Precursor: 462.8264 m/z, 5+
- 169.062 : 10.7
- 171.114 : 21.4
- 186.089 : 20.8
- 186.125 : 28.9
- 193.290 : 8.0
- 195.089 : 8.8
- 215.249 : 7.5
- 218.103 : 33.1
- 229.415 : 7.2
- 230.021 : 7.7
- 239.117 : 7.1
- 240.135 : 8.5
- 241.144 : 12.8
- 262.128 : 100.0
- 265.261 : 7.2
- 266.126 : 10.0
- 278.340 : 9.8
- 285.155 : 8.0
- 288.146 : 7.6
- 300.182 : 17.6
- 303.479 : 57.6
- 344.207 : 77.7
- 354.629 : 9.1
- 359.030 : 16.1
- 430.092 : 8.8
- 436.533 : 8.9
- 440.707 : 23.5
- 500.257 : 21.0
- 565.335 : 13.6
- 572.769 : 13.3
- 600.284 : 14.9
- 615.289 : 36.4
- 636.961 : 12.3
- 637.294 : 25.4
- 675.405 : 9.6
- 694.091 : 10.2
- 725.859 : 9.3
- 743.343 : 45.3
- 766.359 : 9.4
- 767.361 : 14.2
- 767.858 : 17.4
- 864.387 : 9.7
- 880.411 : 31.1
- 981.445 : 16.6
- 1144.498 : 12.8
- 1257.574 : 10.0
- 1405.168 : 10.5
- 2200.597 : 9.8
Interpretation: VANVQAGHEFIYTHQDTHSR [very high]
Modified residues: none
Formula: C100H148N32O32
Precursor mass error: +0.8 ppm
Explained intensity: 34%
Order not fixed by the main ion series: V1-A2, V4-Q5, G7-H8, E9-F10, T17-R20
Peaks accounted for: 171.114 b2; 266.126 AGH internal; 285.155 b3; 440.707 y7^2; 500.257 y4; 572.769 y9^2; 600.284 y15^3; 615.289 y5; 743.343 y6; 767.361 y12^2; 767.858 y12^2+i; 864.387 y14^2; 880.411 y7; 981.445 y8; 1144.498 y9; 1257.574 y10

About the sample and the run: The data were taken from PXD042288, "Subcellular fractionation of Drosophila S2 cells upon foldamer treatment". The analysed material came from Drosophila melanogaster. The study examines how synthetic foldamers that mimic double-stranded DNA affect the chromatin-bound proteome, with a focus on interference with the origin recognition complex. Drosophila cells were grown with 10 µM foldamer or without foldamer for 48 h, then separated into subcellular fractions for proteomic comparison. Recorded for this sample: material: cultured cells; medium: Schneider's Drosophila medium; time: 48 h. The proteins had been digested by trypsin. Recorded with HCD fragmentation (instrument: Q Exactive HF).